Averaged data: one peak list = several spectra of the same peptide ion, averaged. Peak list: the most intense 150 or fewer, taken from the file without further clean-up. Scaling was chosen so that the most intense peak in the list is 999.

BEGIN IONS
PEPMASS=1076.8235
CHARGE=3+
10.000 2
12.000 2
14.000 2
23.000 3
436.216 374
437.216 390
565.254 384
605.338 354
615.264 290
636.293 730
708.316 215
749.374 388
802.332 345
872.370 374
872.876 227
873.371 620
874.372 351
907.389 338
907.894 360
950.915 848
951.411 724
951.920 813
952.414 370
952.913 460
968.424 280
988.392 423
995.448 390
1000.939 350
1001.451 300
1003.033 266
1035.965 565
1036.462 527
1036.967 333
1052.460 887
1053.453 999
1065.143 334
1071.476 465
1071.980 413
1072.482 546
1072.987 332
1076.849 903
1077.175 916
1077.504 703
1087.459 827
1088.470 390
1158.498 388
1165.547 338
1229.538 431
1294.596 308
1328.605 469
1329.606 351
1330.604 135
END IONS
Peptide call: EVEDSELADVAAVSAGNNYEIGN(deam)MIAEAMSK 99%
Modifications: deamidation on N23
Molecular formula: C134H214N34O54S2
Theoretical neutral mass: 3227.4486 Da
Matched intensity: 72%
Ions assigned: [(1053.453, "y10 13C"), (1052.460, "y10"), (950.915, "y18++"), (1087.459, "b10"), (951.920, "y18++ 13C2"), (636.293, "y6"), (951.411, "y18++ 13C"), (873.371, "b8"), (1035.965, "y20++"), (1072.482, "y21++ 13C2"), (1036.462, "y20++ 13C"), (1328.605, "b13"), (1071.476, "y21++"), (1229.538, "b12"), (988.392, "b9"), (1071.980, "y21++ 13C"), (995.448, "y9"), (1088.470, "b10 13C"), (749.374, "y7"), (1158.498, "b11"), (565.254, "y5"), (436.216, "y4"), (952.414, "y18++ 13C3"), (907.894, "y17++ 13C"), (874.372, "b8 13C"), (1329.606, "b13 13C"), (802.332, "b7"), (907.389, "y17++"), (1165.547, "y11"), (1036.967, "y20++ 13C2"), (1072.987, "y21++ 13C3"), (1294.596, "y12"), (1330.604, "b13 13C2")]

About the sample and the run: This one is from Zea mays. The fragments were produced by CID.